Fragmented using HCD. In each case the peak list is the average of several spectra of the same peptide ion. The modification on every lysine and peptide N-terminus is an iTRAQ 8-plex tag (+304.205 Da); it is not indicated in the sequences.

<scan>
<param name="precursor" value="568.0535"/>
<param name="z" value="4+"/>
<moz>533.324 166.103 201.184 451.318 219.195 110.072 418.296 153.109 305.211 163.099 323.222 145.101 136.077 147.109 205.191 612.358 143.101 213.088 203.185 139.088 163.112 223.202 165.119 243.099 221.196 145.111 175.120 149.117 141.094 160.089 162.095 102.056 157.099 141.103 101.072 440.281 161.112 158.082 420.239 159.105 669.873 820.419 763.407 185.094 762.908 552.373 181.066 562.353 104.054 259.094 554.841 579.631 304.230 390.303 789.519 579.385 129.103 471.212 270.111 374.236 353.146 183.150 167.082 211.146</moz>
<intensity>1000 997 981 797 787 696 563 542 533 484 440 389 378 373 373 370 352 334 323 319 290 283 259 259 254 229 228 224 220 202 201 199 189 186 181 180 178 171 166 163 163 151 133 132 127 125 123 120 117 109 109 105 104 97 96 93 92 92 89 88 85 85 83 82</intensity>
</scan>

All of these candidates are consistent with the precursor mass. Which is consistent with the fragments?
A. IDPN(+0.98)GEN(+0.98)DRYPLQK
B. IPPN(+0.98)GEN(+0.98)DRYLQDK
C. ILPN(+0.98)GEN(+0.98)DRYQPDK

A: IDPN(+0.98)GEN(+0.98)DRYPLQK.

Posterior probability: 99%
Fragment matches:
451.32 → y1
579.39 → y2
789.52 → y4
554.84 → y6++
612.36 → y7++
669.87 → y8++
762.91 → y10++
820.42 → y11++
579.63 → y12+++
418.30 → b1
533.32 → b2
562.35 → y2-NH3
390.30 → a1
270.11 → int(PN(+0.98)G)
101.07 → Imm-Q
102.06 → Imm-E
136.08 → Imm-Y
305.21 → intact tag
763.41 → y10++ M+1